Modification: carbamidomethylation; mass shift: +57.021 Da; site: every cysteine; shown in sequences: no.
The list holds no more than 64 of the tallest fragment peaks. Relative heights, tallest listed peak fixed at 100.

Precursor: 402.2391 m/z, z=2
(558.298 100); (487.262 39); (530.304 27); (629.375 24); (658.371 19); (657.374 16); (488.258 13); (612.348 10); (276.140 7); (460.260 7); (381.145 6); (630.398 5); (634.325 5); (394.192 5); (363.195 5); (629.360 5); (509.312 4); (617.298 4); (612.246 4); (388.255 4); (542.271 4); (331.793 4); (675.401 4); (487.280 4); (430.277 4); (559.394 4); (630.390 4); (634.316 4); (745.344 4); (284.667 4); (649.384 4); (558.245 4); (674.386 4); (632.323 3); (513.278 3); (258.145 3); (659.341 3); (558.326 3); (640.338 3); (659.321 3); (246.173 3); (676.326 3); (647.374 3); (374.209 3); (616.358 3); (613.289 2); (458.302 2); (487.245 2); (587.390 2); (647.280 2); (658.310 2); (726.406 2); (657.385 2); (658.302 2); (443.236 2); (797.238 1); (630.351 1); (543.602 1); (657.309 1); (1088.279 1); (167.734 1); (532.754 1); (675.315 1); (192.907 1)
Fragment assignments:
- y(4), 388.255
- y(7) +TAS, 647.374
- b(5), 487.262
- b(6) +A, 558.298
- b(7) +V, 657.374
- y(7)-H2O, 629.360
- y(7)-NH3, 630.351
- b(7)-NH3, 640.338
- a(6), 530.304
- a(7), 629.375
Likeliest peptide: RTASAAVK
ID confidence: 95%
Mods: none
Formula: C33H62N12O11
Error: -3.1 ppm
Share of listed intensity explained: 52%
Bond coverage: 5 of 7
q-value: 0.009
Organism: Candidatus Lokiarchaeum

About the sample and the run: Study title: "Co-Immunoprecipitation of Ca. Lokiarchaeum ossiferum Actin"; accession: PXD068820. organism=Candidatus Lokiarchaeum ossiferum. Sample conditions: material: formaldehyde-crosslinked cell lysate; treatment: anti-Lokiactin antibody pull-down; extract: immunoprecipitation, on-bead digest. The proteins underwent trypsin digestion. Spectrometer: timsTOF HT.